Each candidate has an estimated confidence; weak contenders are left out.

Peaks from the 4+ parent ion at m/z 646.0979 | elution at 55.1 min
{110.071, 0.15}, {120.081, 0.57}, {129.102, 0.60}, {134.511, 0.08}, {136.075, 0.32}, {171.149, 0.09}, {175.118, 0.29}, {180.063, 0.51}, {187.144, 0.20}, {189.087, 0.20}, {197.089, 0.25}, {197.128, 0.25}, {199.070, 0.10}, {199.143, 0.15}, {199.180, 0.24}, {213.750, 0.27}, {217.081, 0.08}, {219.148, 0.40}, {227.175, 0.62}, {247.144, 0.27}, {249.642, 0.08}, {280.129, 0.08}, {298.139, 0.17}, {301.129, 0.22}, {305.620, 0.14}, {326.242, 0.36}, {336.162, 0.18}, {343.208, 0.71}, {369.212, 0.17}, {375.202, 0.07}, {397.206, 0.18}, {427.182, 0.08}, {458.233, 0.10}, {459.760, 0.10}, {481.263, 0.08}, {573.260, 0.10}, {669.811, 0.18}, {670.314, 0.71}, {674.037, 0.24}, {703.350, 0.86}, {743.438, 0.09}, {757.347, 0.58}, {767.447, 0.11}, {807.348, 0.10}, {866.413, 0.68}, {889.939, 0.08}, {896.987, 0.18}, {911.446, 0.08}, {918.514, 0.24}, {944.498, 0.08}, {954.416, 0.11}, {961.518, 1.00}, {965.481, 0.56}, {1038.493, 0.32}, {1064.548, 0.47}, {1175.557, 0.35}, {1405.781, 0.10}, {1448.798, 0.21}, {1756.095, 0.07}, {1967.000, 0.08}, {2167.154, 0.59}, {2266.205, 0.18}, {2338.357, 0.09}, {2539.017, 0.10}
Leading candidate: ESVVFVQTDKPVYKPGQSVK(carb)FR (prob. 35%); else other (prob. 65%)
Observed mass: 2580.362 Da
Labelled peaks:
  961.518 y8
  2167.154 y18
  120.081 immonium F
  136.075 immonium Y
  175.118 y1
  247.144 y3^2+
  674.037 y17^3+
  1448.798 y12
  189.087 a2
  397.206 b4-H2O
  896.987 y15^2+
  298.139 b3-H2O
  199.070 b2-H2O
  944.498 y8-NH3
  481.263 y8^2+
  217.081 b2
  375.202 int FVQ

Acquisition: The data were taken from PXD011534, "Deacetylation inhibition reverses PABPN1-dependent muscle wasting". Species: Mus musculus. Conditions of this sample: genotype: PABPN1 knockdown (shRNA); extract: acetyl-lysine peptide enrichment. Digestion: trypsin. The peptides were measured on Q Exactive.